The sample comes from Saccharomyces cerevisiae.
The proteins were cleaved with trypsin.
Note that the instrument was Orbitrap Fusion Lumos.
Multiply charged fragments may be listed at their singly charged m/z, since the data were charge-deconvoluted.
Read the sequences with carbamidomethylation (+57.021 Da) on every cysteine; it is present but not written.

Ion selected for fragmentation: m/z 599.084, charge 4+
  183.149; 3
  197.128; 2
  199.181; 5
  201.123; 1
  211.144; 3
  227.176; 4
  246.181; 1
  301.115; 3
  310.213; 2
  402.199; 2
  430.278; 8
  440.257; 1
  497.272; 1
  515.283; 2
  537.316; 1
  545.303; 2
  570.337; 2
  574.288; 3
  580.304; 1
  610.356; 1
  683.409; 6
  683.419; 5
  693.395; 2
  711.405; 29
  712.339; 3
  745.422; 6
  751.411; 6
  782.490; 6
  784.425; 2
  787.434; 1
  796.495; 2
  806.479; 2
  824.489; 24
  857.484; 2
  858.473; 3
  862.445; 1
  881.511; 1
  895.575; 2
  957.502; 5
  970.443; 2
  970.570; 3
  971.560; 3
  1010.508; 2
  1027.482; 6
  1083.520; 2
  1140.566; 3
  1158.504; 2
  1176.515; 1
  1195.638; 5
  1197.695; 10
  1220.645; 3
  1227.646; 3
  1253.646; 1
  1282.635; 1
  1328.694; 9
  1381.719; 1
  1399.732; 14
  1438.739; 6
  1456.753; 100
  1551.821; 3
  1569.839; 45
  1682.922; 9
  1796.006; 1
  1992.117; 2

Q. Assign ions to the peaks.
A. 197.128 int. PV | 199.181 int. II-28 | 201.123 int. SL | 227.176 int. II | 310.213 int. PVI | 402.199 b4 | 430.278 y4 | 545.303 y5 | 683.409 a7 | 693.395 b7-18 | 711.405 b7 | 745.422 y7 | 796.495 a8 | 806.479 b8-18 | 824.489 b8 | 957.502 y9 | 1227.646 y11 | 1328.694 y12 | 1381.719 y13-18 | 1399.732 y13 | 1438.739 y14-18 | 1456.753 y14 | 1551.821 y15-18 | 1569.839 y15 | 1682.922 y16 | 1796.006 y17 | 1992.117 y19

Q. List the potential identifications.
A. TN(+0.98)GKPVIIIGATNRPDSLDAALR (confidence 0.95)

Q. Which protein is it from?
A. Ribosome biogenesis ATPase RIX7 (RIX7, Q07844), residues 342 to 364.

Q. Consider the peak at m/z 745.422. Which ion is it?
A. m/z 745.422: y7, the last 7 residues (SLDAALR), charge 1+.

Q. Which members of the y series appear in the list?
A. y4, y5, y7, y9, y11, y12, y13, y14, y15, y16, y17 and y19.